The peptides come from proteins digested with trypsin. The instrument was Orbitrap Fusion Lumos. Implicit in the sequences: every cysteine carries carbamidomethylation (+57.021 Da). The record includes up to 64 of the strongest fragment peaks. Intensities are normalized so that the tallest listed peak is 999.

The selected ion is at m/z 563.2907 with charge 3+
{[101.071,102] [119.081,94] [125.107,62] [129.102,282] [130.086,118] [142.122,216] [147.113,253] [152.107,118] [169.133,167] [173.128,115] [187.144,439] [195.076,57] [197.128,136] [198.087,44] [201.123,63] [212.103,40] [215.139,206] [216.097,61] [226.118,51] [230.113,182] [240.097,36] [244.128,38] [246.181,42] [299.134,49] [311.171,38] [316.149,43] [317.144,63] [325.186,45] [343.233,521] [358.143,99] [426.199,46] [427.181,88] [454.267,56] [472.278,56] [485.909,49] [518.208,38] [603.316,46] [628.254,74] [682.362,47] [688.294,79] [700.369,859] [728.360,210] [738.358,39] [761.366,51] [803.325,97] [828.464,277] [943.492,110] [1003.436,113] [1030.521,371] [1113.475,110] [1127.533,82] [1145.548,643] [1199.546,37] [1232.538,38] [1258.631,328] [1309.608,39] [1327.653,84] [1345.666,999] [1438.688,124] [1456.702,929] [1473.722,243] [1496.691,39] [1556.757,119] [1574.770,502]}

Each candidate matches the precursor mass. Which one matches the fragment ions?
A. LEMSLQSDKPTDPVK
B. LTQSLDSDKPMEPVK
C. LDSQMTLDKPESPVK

It is B, LTQSLDSDKPMEPVK. Series b and y, matched ions: 4 for A, 15 for B and 5 for C.

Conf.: confident
Assigned peaks: 101.07 is Q immonium; 129.10 is y1-H2O+; 130.09 is y1-NH3+; 147.11 is y1+; 173.13 is int SL-CO; 187.14 is a2+; 197.13 is b2-H2O+; 198.09 is int QS-H2O; 201.12 is int SL; 212.10 is int TQ-H2O; 215.14 is b2+; 216.10 is int QS; 230.11 is int TQ; 244.13 is int DK; 246.18 is y2+; 299.13 is int TQS-H2O; 316.15 is int SLD; 317.14 is int TQS; 325.19 is b3-H2O+; 343.23 is y3+; 358.14 is int PME; 454.27 is y4-H2O+; 472.28 is y4+; 603.32 is y5+; 682.36 is y6-H2O+; 700.37 is y6+; 828.46 is y7+; 943.49 is y8+; 1030.52 is y9+; 1127.53 is y10-H2O+; 1145.55 is y10+; 1258.63 is y11+; 1327.65 is y12-H2O+; 1345.67 is y12+; 1456.70 is y13-NH3+; 1473.72 is y13+; 1556.76 is y14-H2O+; 1574.77 is y14+